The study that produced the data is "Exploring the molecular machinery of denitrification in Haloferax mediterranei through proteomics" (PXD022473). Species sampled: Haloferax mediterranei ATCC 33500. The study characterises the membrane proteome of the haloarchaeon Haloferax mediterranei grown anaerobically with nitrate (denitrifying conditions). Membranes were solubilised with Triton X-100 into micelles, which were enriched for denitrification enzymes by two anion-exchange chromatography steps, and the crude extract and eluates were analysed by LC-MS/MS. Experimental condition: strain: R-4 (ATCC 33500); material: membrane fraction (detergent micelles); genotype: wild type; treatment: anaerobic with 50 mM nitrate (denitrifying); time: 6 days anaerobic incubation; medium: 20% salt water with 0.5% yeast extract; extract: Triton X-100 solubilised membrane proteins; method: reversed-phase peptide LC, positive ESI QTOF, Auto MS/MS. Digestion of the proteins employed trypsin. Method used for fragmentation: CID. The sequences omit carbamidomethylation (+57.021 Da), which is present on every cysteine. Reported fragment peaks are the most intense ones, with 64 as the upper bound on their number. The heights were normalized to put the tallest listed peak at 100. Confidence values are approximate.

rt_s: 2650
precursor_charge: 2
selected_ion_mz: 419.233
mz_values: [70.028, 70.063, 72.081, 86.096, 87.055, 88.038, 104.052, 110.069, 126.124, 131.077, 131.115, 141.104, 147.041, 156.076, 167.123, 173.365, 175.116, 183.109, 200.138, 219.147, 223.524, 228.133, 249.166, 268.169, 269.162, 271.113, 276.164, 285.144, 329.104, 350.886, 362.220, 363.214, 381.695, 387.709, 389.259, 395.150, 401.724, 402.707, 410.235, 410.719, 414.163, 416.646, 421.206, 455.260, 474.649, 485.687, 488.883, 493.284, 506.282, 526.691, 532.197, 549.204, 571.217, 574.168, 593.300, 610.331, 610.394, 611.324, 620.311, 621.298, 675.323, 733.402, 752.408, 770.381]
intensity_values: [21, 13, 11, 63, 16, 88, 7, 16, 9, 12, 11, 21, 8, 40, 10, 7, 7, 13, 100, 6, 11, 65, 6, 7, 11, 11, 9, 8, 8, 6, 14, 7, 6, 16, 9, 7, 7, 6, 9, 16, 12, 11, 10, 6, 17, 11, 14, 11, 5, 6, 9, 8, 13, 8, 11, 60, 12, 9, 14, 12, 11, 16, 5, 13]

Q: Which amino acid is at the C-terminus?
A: Histidine (H).

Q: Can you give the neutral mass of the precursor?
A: It comes to 836.451 Da, via (m/z − 1.00728) × 2.

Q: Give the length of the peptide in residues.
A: Length: 7 residues.

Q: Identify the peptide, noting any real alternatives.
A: NINLNIH - 0.85 / none of these - 0.15

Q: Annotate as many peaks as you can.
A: 156.08 y1, 269.16 y2, 610.33 y5, 228.13 b2, 455.26 b4, 593.30 y5-NH3, 87.06 a1, 200.14 a2, 410.24 prec-H2O(2+), 410.72 prec-NH3(2+), 86.10 L/I immonium, 110.07 H immonium

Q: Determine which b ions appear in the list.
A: b2 and b4.

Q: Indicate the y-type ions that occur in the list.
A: y1, y2 and y5.

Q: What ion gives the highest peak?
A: That peak, m/z 200.138, is a2: the first 2 residues (NI), charge 1+, minus CO.

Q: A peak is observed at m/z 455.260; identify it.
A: m/z 455.260 is assigned as b4, that is, the first 4 residues (NINL), charge 1+.